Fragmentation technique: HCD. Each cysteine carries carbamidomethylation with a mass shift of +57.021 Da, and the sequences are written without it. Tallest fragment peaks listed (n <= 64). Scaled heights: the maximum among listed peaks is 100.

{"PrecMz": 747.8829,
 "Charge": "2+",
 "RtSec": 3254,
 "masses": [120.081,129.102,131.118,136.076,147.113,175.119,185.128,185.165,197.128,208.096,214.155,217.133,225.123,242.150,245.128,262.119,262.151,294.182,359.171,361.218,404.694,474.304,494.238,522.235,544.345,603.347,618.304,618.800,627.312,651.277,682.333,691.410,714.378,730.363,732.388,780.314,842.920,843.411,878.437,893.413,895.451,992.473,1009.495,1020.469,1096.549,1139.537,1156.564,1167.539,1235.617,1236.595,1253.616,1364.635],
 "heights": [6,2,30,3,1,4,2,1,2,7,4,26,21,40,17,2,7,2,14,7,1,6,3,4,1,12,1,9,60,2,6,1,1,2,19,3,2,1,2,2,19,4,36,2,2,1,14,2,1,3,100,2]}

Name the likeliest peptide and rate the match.
LQPFNYEEIVSR - 0.99

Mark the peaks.
y(1) = 175.12, y(2) = 262.15, y(3) = 361.22, y(4) = 474.30, y(5) = 603.35, y(6) = 732.39, y(7) = 895.45, y(8) = 1009.50, y(9) = 1156.56, y(10) = 1253.62, y(10)++ = 627.31, b(2) = 242.15, y(6)-H2O = 714.38, y(8)-NH3 = 992.47, y(9)-NH3 = 1139.54, y(10)-H2O = 1235.62, y(10)-NH3 = 1236.60, y(10)-H2O++ = 618.30, y(10)-NH3++ = 618.80, y(11)-H2O++ = 682.33, b(2)-NH3 = 225.12, a(2) = 214.16, PF-CO internal = 217.13, PF internal = 245.13, FN internal = 262.12, PFN internal = 359.17, PFNY internal = 522.24, PFNYE internal = 651.28, PFNYEE internal = 780.31, imm(F) = 120.08, imm(Y) = 136.08

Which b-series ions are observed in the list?
b2.

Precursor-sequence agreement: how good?
Against the calculated m/z of 747.8830, the error is -0.1 ppm.